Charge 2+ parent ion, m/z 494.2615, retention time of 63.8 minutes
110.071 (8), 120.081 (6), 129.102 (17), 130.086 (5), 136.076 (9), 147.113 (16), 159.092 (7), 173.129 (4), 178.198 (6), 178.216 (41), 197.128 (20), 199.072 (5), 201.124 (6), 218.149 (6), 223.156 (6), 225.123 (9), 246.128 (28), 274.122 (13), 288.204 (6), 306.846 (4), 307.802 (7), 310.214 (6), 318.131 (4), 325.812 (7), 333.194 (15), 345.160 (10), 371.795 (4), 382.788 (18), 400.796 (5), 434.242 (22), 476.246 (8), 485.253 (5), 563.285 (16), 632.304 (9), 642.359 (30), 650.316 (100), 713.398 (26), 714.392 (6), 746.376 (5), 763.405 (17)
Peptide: [-18.0106]-ELISETWK - 75%; else something unlisted - 25%
Annotated peaks:
650.32,y(5)
434.24,y(3)
197.13,a(2)
129.10,y(1)-H2O
763.41,y(6)
563.29,y(4)
147.11,y(1)
333.19,y(2)
225.12,b(2)
632.30,y(5)-H2O
159.09,W immonium
310.21,a(3)
201.12,int IS
130.09,y(1)-NH3
485.25,p-H2O++
746.38,y(6)-NH3
318.13,int SET
173.13,int IS-CO

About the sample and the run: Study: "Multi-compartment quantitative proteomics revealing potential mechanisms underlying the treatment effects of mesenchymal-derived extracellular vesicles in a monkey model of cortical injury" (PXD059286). Sample organism: Macaca mulatta. High Select depletion of abundant plasma proteins, detergent-cocktail extraction, precipitation and on-pellet trypsin digestion (SEPOD); nano-LC on 65 cm CSH C18 column, 180 min gradient, Orbitrap Fusion Lumos DDA, 240k MS1, HCD MS2 in Orbitrap. Recorded for this sample: material: depleted plasma; health: cortical injury of primary motor cortex; time: 14 days after injury (before second infusion). The protein sample was treated with trypsin for digestion. Acquisition details: instrument Orbitrap Fusion Lumos, fragmentation HCD.